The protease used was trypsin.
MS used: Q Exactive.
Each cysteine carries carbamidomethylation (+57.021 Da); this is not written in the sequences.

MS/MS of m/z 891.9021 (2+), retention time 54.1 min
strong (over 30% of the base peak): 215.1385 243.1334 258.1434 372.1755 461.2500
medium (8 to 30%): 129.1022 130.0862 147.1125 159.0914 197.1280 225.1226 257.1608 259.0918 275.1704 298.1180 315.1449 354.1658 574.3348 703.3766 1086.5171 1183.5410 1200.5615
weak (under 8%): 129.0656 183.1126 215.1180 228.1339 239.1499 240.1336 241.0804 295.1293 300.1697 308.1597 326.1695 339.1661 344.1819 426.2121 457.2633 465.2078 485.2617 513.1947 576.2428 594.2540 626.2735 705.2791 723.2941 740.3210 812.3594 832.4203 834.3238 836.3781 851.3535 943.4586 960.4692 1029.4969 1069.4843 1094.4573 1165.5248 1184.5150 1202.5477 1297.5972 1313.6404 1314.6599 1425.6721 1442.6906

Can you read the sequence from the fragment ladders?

Precursor neutral mass is 1781.790 Da (m/z 891.9021, charge state 2+).

The y series is read from the C-terminus and starts from water plus a proton (19.018):
y1 147.1125: +128.0947 = K
y2 275.1704: +128.0579 = Q
y3 461.2500: +186.0796 = W
y4 574.3348: +113.0848 = L/I
y5 703.3766: +129.0418 = E
y6 832.4203: +129.0437 = E
y7 960.4692: +128.0489 = Q
Going from the last y ion to the whole peptide (MH+): 822.33 = a gap (residues unknown)

b ladder from the N-terminus, baseline proton = 1.007:
b2 243.1334: +242.1261 = a gap, perhaps E + L/I, or K + N
b3 372.1755: +129.0421 = E
b4 485.2617: +113.0862 = L/I

b 485.2617 plus y 960.4692 differs from the neutral mass plus two protons by 338.07 = a gap (residues unknown)

Reading, N- to C-terminus: [242.1261]EL[338.07]QEELWQK (unresolved stretches are given as masses). Each L may be isoleucine.

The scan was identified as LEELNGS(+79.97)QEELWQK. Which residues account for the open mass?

242.1261 = LE (calculated 242.127)
338.07 = NGS(+79.97) (calculated 338.063)
Whole peptide: calculated 1781.787 Da, measured 1781.790.

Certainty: 0.99
Peak identities:
147.11: y1+ +K
275.17: y2+ +Q
461.25: y3+ +W
574.33: y4+ +L
703.38: y5+ +E
832.42: y6+ +E
960.47: y7+ +Q
243.13: b2+ +LE
372.18: b3+ +E
485.26: b4+ +L
129.10: y1-H2O+
130.09: y1-NH3+
257.16: y2-H2O+
258.14: y2-NH3+
943.46: y7-NH3+
1029.50: y8-H3PO4+
1086.52: y9-H3PO4+
1200.56: y10-H3PO4+
1313.64: y11-H3PO4+
1442.69: y12-H3PO4+
225.12: b2-H2O+
354.17: b3-H2O+
215.14: a2+
344.18: a3+
457.26: a4+
228.13: internal-LN
241.08: internal-EE-H2O
259.09: internal-EE
300.17: internal-LW
315.14: internal-WQ
159.09: imm. W